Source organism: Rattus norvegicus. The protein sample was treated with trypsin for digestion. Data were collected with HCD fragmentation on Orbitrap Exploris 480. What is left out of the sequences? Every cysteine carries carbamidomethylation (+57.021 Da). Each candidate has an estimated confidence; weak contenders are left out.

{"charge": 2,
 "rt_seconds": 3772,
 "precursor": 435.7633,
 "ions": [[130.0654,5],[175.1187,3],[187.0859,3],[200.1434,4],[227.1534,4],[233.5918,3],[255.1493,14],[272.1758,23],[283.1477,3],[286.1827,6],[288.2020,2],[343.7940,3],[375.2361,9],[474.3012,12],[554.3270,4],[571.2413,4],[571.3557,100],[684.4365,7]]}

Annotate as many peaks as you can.
175.1187,y1
272.1758,a2
286.1827,y5++
288.2020,y2
375.2361,y3
474.3012,y4
554.3270,y5-NH3
571.3557,y5
684.4365,y6

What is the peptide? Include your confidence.
1) WLPVSLR (almost certain, 99%)

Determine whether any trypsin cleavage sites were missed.
No, none.

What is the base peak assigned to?
The m/z 571.3557 peak is y5, meaning the last 5 residues (PVSLR), charge 1+.